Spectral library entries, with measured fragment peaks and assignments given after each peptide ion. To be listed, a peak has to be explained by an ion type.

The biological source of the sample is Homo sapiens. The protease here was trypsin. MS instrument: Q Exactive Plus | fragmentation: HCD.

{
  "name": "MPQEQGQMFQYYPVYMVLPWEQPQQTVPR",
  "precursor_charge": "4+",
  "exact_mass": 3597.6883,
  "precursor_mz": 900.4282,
  "ms2": {"101.0715": [12, "Q immonium"], "104.0533": [14, "M immonium"], "120.0810": [50, "F immonium"], "136.0757": [100, "Y immonium"], "169.1333": [17, "internal-PV-CO"], "197.1285": [25, "internal-PV"], "256.1441": [11, "internal-PW-CO"], "272.1713": [38, "y2"], "276.1342": [16, "internal-FQ"], "284.1392": [19, "internal-PW"], "295.1118": [8, "internal-YM"], "360.1917": [33, "internal-YPV"], "371.2386": [7, "y3"], "394.1791": [12, "internal-VYM"], "413.1802": [15, "internal-PWE"], "413.2321": [19, "y7 2+"], "468.2582": [8, "y8-H2O 2+"], "472.2889": [9, "y4"], "491.2328": [23, "internal-PVYM"], "541.2415": [15, "internal-PWEQ"], "590.2993": [31, "internal-PVYMV"], "600.3473": [9, "y5"], "683.3503": [23, "y11 2+"], "703.3859": [17, "internal-PVYMVL"], "799.3397": [21, "b7"], "825.4569": [74, "y7"], "930.3808": [26, "b8"], "953.5146": [22, "y8"], "1077.4471": [12, "b9"], "1082.5527": [12, "y9"], "1205.5073": [23, "b10"], "1365.6919": [70, "y11"], "1368.5713": [16, "b11"], "1478.7635": [11, "y12"], "1531.6237": [15, "b12"]}
}
Conf.: 0.98

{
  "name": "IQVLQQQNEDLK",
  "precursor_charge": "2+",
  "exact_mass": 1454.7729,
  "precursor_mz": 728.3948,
  "ms2": {"101.0716": [13, "Q immonium"], "102.0555": [9, "E immonium"], "129.1023": [62, "y1-H2O"], "130.0863": [12, "y1-NH3"], "147.1128": [42, "y1"], "225.1225": [10, "b2-NH3"], "242.1497": [100, "b2"], "260.1982": [11, "y2"], "341.2191": [28, "b3"], "746.3763": [9, "y6"], "857.4130": [9, "y7-NH3"], "985.4704": [11, "y8-NH3"], "1002.4915": [11, "y8"], "1115.5723": [37, "y9"], "1214.6500": [28, "y10"]}
}
Conf.: 0.99

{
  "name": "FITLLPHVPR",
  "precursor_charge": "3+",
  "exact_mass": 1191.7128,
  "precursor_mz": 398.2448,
  "ms2": {"110.0714": [6, "H immonium"], "120.0809": [100, "F immonium"], "175.1189": [8, "y1"], "187.1443": [34, "internal-IT-CO"], "215.1385": [49, "internal-IT"], "233.1644": [38, "a2"], "254.6523": [6, "y4 2+"], "272.1721": [9, "y2"], "303.1795": [32, "y5 2+"], "371.2397": [7, "y3"], "508.2973": [7, "y4"], "605.3508": [61, "y5"], "718.4300": [10, "y6"]}
}
Conf.: 0.99